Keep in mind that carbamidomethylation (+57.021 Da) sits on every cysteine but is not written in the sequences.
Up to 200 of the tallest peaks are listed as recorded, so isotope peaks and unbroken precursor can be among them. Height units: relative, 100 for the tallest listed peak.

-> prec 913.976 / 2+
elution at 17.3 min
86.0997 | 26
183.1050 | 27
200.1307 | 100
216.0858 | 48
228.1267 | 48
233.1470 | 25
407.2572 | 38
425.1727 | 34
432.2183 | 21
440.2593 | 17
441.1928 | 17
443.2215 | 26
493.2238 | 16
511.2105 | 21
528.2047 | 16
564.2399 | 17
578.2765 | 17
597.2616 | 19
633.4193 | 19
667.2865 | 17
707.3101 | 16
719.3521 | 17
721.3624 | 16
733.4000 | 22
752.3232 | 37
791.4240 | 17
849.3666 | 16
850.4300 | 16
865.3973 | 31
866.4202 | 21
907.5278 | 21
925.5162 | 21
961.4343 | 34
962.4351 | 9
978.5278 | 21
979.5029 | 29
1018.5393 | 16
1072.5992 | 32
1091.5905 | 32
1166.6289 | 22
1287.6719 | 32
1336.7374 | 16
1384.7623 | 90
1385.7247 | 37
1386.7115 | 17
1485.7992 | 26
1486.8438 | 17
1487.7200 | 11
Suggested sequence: NLNTPTNFYELILFK
Estimated probability: 90%
Competing matches: -
Modified residues: none
Monoisotopic mass: 1825.9614 Da
Neutral mass: 1825.937 Da
Peak annotations:
y(3) 407.26
b(4) 443.22
y(5) 633.42
PTNFYE internal 752.32
y(13)-H2O++ 791.42
y(7)-H2O 907.53
y(7) 925.52
y(8) 1072.60
y(10) 1287.67
y(11) 1384.76
y(12) 1485.80

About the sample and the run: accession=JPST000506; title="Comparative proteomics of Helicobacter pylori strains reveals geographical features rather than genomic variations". The sample: organism: Helicobacter pylori. Digestion enzyme: trypsin.